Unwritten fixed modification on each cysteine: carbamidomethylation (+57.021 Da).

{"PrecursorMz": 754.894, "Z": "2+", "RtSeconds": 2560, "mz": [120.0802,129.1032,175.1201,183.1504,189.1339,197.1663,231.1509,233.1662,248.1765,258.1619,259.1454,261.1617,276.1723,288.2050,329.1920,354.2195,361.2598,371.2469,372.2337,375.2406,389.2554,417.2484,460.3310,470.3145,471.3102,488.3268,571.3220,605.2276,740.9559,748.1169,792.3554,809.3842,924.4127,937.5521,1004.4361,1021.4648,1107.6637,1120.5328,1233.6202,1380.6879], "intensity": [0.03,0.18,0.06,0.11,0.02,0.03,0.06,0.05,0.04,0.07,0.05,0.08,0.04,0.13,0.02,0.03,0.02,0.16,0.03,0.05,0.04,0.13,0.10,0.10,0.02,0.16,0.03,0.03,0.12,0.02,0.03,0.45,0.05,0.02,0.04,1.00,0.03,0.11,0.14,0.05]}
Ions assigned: F immonium 120.0802; y1 175.1201; int FL-CO 233.1662; a2 248.1765; b2-H2O 258.1619; b2-NH3 259.1454; int FL 261.1617; b2 276.1723; y2 288.2050; a3 361.2598; b3-H2O 371.2469; b3-NH3 372.2337; b3 389.2554; y3 417.2484; a4 460.3310; b4-H2O 470.3145; b4 488.3268; int PDYND 605.2276; y6-NH3 792.3554; y6 809.3842; y7 924.4127; y8-NH3 1004.4361; y8 1021.4648; y9 1120.5328; y10 1233.6202; y11 1380.6879
First choice: KFLVPDYNDEIR, very strong, 99%
Molecular formula: C69H105N17O21
Calculated monoisotopic mass: 1507.7671 Da
Explained intensity: 81%
From protein: KH domain-containing, RNA-binding, signal transduction-associated protein 2 (KHDRBS2, Q5VWX1)
Residues: 157-168
Protein's organism: Homo sapiens
Neutral mass: 1507.773 Da
Order not fixed by the main ion series: Y7-D9

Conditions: Sampled organism(s): Homo sapiens. Enzyme: trypsin. The spectra were recorded with HCD fragmentation.